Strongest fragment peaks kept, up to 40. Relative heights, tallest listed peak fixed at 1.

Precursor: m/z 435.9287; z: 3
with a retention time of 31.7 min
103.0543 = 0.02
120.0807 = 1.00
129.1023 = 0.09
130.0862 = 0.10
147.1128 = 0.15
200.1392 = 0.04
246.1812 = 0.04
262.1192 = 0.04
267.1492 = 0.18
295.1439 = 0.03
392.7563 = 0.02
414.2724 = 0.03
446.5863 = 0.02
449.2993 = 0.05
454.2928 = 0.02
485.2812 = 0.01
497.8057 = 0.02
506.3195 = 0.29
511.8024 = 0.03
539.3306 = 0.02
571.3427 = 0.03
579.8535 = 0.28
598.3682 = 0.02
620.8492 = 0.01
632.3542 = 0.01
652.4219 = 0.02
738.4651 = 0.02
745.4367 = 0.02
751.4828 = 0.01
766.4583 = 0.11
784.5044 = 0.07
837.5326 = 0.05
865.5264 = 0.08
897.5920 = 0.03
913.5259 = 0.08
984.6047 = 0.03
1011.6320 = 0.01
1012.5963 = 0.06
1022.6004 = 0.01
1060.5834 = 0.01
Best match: FFNLTRLPAVK
Certainty: 0.99
Mods: none | Molecular formula: C63H100N16O14 | Mass error: +2.9 ppm | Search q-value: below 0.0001 | Protein match: Uncharacterized protein (Amuc_0520, B2UNY8) | Residues: 146-156 | Order not shown by the fragments: T5-L7, P8-A9
Explained peaks:
- y1, 147.1128
- y2, 246.1812
- y4, 414.2724
- y7, 784.5044
- y7++, 392.7563
- y8, 897.5920
- y8++, 449.2993
- y9, 1011.6320
- y9++, 506.3195
- y10++, 579.8535
- b2, 295.1439
- y1-H2O, 129.1023
- y1-NH3, 130.0862
- y9-NH3++, 497.8057
- y10-NH3++, 571.3427
- a2, 267.1492
- FN internal, 262.1192
- NLTR internal, 485.2812
- immonium F, 120.0807

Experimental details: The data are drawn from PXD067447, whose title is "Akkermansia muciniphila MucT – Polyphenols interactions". Taxonomy: Akkermansia muciniphila ATCC BAA-835. The sample: strain: MucT (ATCC BAA-835); material: cells; medium: basal medium; treatment: vehicle control; time: 12 h. Digestion was done with trypsin. Acquisition details: instrument Orbitrap Exploris 480, fragmentation HCD.